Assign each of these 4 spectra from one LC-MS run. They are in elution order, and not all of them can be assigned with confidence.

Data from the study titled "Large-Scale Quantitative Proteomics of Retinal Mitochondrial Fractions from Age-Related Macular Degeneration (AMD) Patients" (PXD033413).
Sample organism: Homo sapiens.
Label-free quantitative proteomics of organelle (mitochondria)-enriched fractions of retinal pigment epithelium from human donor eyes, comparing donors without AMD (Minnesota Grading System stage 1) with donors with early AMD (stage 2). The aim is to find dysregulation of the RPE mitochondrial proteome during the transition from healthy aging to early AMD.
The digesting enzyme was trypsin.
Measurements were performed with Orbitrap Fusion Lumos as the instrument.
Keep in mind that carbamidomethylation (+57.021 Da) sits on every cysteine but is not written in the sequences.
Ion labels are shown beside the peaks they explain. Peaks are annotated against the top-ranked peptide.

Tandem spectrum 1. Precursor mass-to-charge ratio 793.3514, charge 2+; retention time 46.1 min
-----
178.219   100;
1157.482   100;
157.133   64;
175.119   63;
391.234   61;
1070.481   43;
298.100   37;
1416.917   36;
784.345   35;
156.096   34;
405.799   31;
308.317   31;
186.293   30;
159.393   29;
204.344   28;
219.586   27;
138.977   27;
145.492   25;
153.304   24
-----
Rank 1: no peptide assigned

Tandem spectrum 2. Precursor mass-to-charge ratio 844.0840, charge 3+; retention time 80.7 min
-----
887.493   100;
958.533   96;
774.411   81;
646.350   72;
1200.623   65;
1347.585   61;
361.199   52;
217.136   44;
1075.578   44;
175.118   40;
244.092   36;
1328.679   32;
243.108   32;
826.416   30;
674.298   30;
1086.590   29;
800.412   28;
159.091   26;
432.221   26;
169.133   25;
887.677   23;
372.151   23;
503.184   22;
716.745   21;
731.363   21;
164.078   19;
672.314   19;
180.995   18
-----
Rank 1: unidentified

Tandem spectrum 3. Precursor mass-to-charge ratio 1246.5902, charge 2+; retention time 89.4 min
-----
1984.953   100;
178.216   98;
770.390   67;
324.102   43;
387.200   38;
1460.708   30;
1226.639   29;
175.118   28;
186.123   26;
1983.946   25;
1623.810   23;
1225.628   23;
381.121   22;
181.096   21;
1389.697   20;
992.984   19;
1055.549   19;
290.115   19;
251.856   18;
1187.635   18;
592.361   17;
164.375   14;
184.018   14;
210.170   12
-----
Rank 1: no confident match

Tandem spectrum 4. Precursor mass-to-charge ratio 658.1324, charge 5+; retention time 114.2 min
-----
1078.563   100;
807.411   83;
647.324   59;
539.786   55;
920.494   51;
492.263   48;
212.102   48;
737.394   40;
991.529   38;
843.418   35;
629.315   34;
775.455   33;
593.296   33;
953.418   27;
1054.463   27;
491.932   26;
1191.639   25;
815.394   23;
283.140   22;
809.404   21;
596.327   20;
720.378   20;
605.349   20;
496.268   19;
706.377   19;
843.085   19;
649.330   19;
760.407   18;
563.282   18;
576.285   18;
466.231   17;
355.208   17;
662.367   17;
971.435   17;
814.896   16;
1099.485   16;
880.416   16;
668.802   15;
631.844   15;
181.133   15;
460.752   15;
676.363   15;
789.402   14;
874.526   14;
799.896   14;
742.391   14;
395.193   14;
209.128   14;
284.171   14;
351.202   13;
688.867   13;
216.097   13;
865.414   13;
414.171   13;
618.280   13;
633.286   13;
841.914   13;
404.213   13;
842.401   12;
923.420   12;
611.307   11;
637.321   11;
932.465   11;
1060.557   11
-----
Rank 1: unidentified